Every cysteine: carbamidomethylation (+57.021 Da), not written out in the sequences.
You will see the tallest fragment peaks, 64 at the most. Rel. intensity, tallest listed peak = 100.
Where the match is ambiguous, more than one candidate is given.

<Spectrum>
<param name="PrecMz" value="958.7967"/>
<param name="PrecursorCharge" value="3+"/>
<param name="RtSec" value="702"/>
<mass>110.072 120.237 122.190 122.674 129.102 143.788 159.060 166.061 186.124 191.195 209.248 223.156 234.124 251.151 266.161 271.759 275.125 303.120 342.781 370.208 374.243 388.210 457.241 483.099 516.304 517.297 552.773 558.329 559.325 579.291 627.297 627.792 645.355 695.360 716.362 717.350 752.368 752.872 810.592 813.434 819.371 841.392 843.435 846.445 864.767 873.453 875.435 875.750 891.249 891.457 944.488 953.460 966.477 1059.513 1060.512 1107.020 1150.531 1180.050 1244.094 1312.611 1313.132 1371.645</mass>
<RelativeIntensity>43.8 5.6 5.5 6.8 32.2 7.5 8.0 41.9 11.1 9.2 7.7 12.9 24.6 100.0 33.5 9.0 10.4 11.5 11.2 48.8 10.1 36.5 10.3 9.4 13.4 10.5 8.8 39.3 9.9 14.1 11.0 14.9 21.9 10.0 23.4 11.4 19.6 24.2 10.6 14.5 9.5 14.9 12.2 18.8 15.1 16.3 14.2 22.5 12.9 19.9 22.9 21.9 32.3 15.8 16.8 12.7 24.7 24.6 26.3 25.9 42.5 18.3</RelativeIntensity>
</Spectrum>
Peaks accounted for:
m/z 374.243: y4
m/z 558.329: y6
m/z 645.355: y7
m/z 944.488: y10
m/z 1059.513: y11
m/z 1371.645: y14
m/z 1180.050: y24^2
m/z 1244.094: y25^2
m/z 1312.611: y26^2
m/z 251.151: b2
m/z 388.210: b3
m/z 516.304: b4
m/z 695.360: b13^2
m/z 752.368: b14^2
m/z 1107.020: b21-17^2
m/z 1150.531: b22-17^2
m/z 223.156: a2
m/z 370.208: internal-PSGK
m/z 110.072: H immonium
m/z 752.872: b14^2 13C
m/z 1060.512: y11 13C
Interpretation: IHHKGGQAHHGTQNPSQDQGNSPSGKGL (prob. 90%)
Formula: C118H184N44O41 | Calculated mass: 2873.3666 Da | Mass error: +0.6 ppm | Explained intensity: 47% | From protein: Semenogelin-2 (SEMG2, Q02383) | Protein positions: 128-155 | Order taken from the database: I1-H2, G5-Q13, P15-Q17, Q19-N21, P23-S24, G25-L28

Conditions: Derived from Homo sapiens. The study assesses protamine isoforms and post-translational modifications in human sperm to find how they differ in infertile men with reduced sperm motility or low sperm count. Sperm from fertile normozoospermic men, infertile asthenozoospermic men and infertile oligoasthenoteratozoospermic men were analysed by top-down and bottom-up LC-MS. These bottom-up runs digest gel-isolated protamine bands with trypsin, chymotrypsin or elastase. Sample conditions: material: sperm; extract: acid-extracted protamines, gel bands of protamine 1 and 2. The sample was digested using chymotrypsin. The instrument was Orbitrap Fusion Lumos.